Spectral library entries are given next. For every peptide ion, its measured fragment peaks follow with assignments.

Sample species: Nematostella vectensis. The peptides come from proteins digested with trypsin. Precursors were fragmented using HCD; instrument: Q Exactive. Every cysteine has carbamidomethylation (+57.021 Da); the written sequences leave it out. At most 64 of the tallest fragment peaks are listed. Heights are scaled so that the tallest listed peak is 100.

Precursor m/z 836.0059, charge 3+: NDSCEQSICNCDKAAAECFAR
```text
230.08; 100.0 (b2)
573.28; 85.4
886.88; 75.7 (y15(2+))
786.82; 67.2 (y13(2+))
730.39; 45.0
824.37; 41.7 (y7)
1138.97; 39.3 (y19(2+))
950.91; 37.5 (y16(2+))
895.41; 36.6 (y8)
1015.44; 34.6 (y17(2+))
753.34; 32.0 (y6)
942.40; 29.4 (y16-NH3(2+))
843.36; 29.3 (y14(2+))
202.08; 26.5 (a2)
317.11; 24.1 (b3)
1095.45; 23.8 (y18(2+))
682.30; 20.4 (y5)
299.10; 20.3 (b3-H2O)
553.26; 20.1 (y4)
476.27; 20.0
458.26; 19.5
184.07; 18.0
1006.43; 17.0 (y17-H2O(2+))
179.05; 16.1
706.81; 16.0 (y12(2+))
1016.42; 15.0
1023.51; 15.0 (y9)
290.08; 14.9 (int. CE)
248.07; 14.3 (int. SC)
556.26; 13.7
175.12; 13.3 (y1)
459.13; 13.1 (b4-H2O)
282.07; 12.6
1572.64; 11.4 (y13)
225.10; 11.3
316.13; 11.3
778.31; 10.7 (y13-NH3(2+))
334.14; 10.7
185.06; 10.5
213.05; 10.4 (b2-NH3)
1412.59; 10.3
756.82; 10.1
606.19; 10.0 (b5)
386.15; 9.2
263.14; 9.2
473.24; 8.7
688.35; 8.7
1138.53; 8.6 (y10)
418.14; 8.6 (int. CEQ)
1298.56; 8.5 (y11)
629.32; 8.3
817.39; 8.3
941.91; 8.0 (y16-H2O(2+))
762.26; 7.8
300.08; 7.5 (b3-NH3)
377.11; 7.5 (int. SCE)
792.27; 7.4
838.35; 7.2
275.08; 7.2 (int. CN)
271.12; 6.9
992.51; 6.8
1130.46; 6.7 (y19-NH3(2+))
550.14; 6.7 (int. CNCD)
199.07; 6.7
```
Estimated confidence: 99%

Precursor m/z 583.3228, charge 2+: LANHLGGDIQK
```text
129.10; 100.0 (y1-H2O)
86.10; 86.8 (L/I immonium)
84.08; 62.7 (K-NH3 immonium)
110.07; 50.8 (H immonium)
672.34; 49.1
147.11; 37.5 (y1)
136.08; 30.7
159.11; 28.1
251.15; 26.8
778.39; 25.6 (b8)
617.33; 25.1 (y6)
490.23; 24.2
792.38; 23.6
419.24; 23.4
97.73; 21.9
130.09; 21.5 (y1-NH3)
530.27; 20.8
730.42; 20.6 (y7)
700.40; 19.9
175.12; 18.8
84.05; 18.8 (Q-NH3 immonium)
601.30; 17.9
751.35; 17.4
102.06; 17.4
101.07; 17.4 (Q immonium)
436.23; 17.3 (b4)
574.80; 17.1 (prec-NH3(2+))
166.06; 15.0
527.27; 14.9
771.41; 14.7
571.36; 14.1
272.17; 14.0
223.11; 14.0
408.24; 13.7 (a4)
258.15; 13.5 (y2-NH3)
388.26; 12.3 (y3)
201.11; 12.2
412.26; 11.9
526.79; 11.9 (y10(2+))
140.05; 11.8
187.11; 11.6
207.11; 11.4
553.31; 11.2
185.13; 10.8 (b2)
133.04; 10.2
157.13; 9.8 (a2)
275.17; 9.5 (y2)
891.46; 9.2 (b9)
240.14; 9.2
913.51; 9.2
980.43; 9.0
258.11; 8.9
234.12; 8.5
978.48; 5.9
267.11; 5.7
979.45; 5.6
521.32; 5.6 (a5)
518.27; 5.5 (y10-NH3(2+))
242.15; 5.5
549.31; 5.3 (b5)
201.12; 5.3
434.24; 4.9 (y8(2+))
244.17; 4.8
195.11; 4.7
```
Estimated confidence: 99%